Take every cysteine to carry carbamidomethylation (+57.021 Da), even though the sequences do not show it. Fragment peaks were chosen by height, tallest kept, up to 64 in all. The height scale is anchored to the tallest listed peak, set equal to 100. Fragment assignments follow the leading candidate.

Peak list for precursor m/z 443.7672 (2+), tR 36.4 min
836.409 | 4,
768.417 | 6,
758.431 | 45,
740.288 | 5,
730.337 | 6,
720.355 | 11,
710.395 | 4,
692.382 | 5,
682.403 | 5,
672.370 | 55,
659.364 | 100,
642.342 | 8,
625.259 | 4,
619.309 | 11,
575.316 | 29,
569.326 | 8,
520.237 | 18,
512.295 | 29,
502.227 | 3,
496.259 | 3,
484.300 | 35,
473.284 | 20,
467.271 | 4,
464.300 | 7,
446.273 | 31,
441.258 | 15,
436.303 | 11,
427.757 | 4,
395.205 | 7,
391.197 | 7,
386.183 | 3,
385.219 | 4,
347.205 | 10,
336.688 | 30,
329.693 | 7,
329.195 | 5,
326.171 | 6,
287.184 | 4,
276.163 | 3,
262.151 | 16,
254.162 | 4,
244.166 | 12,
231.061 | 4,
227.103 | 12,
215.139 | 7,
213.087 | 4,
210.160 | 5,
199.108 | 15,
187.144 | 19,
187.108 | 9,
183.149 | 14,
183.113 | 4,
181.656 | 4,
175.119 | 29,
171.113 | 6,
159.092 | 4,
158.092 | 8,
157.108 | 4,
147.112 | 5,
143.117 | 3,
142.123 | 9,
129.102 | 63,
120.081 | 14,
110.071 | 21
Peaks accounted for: 175.119 y1, 473.284 y4, 659.364 y5, 758.431 y6, 157.108 y1-H2O, 158.092 y1-NH3, 385.219 y3-NH3, 642.342 y5-NH3, 210.160 b2-H2O, 467.271 b4-H2O, 386.183 internal-WAQ, 159.092 W immonium
ID: KVWAQVR, confident, 99%
Mods: none
Mass error: +1.6 ppm
Intensity explained: 27%
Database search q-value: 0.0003
Protein: Replicative DNA helicase DnaB (dnaB, P9WMR3)
Precursor neutral mass: 885.520 Da
Probably co-isolated: RLGGGAPTVEESR [z=3] - 262.151 y2, 391.197 y3, 441.258 b5, 512.295 b6, 520.237 y4, 619.309 y5, 710.395 b8, 720.355 y6

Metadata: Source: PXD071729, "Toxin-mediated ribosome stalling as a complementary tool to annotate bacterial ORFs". Source organism: Mycobacterium tuberculosis H37Rv. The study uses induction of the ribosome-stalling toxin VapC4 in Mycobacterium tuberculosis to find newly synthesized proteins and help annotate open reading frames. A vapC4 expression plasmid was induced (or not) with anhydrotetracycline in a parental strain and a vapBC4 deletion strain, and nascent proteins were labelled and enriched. For digestion, trypsin was used. Acquisition instrument: Orbitrap Eclipse.